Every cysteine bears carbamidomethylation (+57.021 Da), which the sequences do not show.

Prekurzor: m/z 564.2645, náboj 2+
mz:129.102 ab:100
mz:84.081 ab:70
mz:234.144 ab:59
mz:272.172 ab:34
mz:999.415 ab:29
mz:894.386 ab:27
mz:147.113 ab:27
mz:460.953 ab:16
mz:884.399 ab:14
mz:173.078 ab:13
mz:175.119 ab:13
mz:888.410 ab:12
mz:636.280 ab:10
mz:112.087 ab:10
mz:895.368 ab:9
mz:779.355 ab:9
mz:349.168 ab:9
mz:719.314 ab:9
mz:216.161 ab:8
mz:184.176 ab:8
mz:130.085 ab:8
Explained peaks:
147.113	y1
234.144	y2
349.168	y3
636.280	y6
884.399	y8
999.415	y9
779.355	b7
894.386	b8
129.102	y1-H2O
130.085	y1-NH3
719.314	y7-H2O
84.081	immonium K-NH3
Candidates, best first:
* KDFTTADDSK: confident
Monoisotopic mass: 1126.5142 Da | Backbone bonds with an ion: 6 of 9 | Neutral mass: 1126.514 Da

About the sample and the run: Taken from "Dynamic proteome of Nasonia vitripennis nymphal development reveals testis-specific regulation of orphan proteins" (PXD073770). The sample derives from Nasonia vitripennis. Protease: trypsin. Data were collected on Q Exactive HF.